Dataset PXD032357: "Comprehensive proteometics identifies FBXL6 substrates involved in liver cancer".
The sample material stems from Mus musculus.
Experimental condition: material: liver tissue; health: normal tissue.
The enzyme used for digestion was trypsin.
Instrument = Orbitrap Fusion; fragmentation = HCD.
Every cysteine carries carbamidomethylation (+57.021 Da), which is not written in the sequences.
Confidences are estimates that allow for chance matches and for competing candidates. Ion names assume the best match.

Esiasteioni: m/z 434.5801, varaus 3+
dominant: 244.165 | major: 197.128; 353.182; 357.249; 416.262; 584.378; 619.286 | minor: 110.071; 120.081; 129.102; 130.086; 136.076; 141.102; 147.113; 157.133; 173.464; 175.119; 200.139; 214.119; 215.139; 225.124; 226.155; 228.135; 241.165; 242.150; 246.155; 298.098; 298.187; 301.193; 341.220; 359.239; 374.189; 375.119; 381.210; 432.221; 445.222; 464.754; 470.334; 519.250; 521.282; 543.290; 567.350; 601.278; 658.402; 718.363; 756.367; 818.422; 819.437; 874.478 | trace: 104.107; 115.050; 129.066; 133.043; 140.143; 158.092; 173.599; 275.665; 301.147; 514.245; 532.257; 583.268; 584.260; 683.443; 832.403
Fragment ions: 147.113 -> y1 +K, 244.165 -> y2 +P, 357.249 -> y3 +L, 470.334 -> y4 +I, 584.378 -> y5 +N, 683.443 -> y6 +V, 374.189 -> b2 +K[GG]M, 445.222 -> b3 +A, 532.257 -> b4 +S, 619.286 -> b5 +S, 718.363 -> b6 +V, 832.403 -> b7 +N, 129.102 -> y1-H2O, 130.086 -> y1-NH3, 226.155 -> y2-H2O, 567.350 -> y5-NH3, 514.245 -> b4-H2O, 601.278 -> b5-H2O, 301.147 -> b5-H2O²⁺, 521.282 -> b9-NH3²⁺, 341.220 -> int(NIL)
Leading candidate: K[GG]MASSVNILPK (prob. 99%)
Modifications: a diglycine remnant of ubiquitin on K1
Molecular formula: C56H100N16O17S
Mass error: +0.9 ppm
Explained intensity: 44%
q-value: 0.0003
From protein: CutA divalent cation tolerance homolog-like (Cutal, Q9D1U5)
Protein positions: 77-87
Species: Mus musculus
Precursor neutral mass: 1300.718 Da
Residues the ladder does not order: K1-M2